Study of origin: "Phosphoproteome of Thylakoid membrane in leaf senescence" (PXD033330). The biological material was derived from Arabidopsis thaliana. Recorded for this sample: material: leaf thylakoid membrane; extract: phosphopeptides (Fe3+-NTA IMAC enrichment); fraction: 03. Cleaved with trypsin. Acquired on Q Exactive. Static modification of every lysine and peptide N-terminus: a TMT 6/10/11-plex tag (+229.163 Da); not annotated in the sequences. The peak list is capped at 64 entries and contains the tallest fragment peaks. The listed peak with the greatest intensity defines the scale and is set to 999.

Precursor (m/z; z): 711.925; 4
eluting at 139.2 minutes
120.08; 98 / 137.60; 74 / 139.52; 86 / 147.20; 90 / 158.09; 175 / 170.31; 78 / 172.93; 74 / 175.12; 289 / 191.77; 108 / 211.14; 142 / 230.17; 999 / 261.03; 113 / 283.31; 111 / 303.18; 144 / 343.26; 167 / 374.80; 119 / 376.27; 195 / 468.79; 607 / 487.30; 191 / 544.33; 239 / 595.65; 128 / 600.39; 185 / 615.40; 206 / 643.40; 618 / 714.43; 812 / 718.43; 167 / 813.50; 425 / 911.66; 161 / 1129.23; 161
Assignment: LSGGVAVIQVGAQTETELKEK
Match confidence: 90%
Mods: only the fixed ones; Matched intensity: 60%; Bonds covered: 8 of 20; Order not shown by the fragments: S2-G3, I8-Q13, T14-E20
Fragment annotation: 230.17 whole tag | 343.26 b1+ | 376.27 y1+ | 487.30 b3+ | 544.33 b4+ | 600.39 int ELK | 615.40 a5+ | 643.40 b5+ | 714.43 b6+ | 718.43 y8++ | 813.50 b7+